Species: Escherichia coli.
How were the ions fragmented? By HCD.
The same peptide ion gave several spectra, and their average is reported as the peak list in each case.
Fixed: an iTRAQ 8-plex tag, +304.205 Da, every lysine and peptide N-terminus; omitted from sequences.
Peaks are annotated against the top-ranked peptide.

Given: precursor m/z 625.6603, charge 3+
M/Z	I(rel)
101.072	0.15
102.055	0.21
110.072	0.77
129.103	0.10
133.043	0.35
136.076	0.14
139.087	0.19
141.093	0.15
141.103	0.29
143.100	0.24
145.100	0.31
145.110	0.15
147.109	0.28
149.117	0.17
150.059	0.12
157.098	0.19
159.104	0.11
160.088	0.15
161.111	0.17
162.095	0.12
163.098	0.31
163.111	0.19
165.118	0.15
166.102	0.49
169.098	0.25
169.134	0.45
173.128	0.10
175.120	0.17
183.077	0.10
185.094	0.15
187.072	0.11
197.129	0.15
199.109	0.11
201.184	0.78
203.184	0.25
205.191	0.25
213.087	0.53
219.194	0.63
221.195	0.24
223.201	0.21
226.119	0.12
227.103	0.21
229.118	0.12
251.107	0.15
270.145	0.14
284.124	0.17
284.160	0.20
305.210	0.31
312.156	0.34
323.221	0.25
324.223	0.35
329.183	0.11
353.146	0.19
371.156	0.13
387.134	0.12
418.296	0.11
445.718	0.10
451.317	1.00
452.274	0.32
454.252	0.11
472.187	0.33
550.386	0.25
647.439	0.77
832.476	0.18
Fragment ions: {"y1": 175.120, "y4": 454.252, "b1": 452.274, "b5-H2O": 832.476, "imm(E)": 102.055, "imm(H)": 110.072, "cleaved tag": 305.210}
Call: FPATEN[Deamidated]AANTVAHAR (30%); FPATENAAN[Deamidated]TVAHAR (30%); something else (40%)